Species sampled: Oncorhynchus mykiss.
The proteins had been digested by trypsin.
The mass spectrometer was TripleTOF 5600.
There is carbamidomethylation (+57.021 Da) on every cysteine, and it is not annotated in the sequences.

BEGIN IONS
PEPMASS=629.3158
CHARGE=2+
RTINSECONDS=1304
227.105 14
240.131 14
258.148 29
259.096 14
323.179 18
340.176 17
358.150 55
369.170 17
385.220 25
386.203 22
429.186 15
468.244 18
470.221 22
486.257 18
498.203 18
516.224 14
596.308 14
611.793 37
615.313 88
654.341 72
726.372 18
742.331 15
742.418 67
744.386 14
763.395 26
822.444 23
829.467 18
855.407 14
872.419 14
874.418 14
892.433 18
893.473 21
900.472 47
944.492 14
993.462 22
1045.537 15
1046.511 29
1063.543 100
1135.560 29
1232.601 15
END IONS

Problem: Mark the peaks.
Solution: {"323.18": "y5++", "742.42": "y6+ +P", "900.47": "y8+ +AS", "1063.54": "y9+ +Y", "358.15": "b3+ +GHY", "429.19": "b4+ +A", "516.22": "b5+ +S", "855.41": "b8+ +PEI", "258.15": "y2-NH3+", "385.22": "y3-H2O+", "386.20": "y3-NH3+", "1045.54": "y9-H2O+", "1046.51": "y9-NH3+", "498.20": "b5-H2O+", "227.11": "internal-PE", "468.24": "internal-PEIQ"}

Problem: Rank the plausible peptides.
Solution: GHYASPEIQQK - 0.99

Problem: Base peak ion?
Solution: m/z 1063.543 = y9+; the last 9 residues (YASPEIQQK), charge 1+.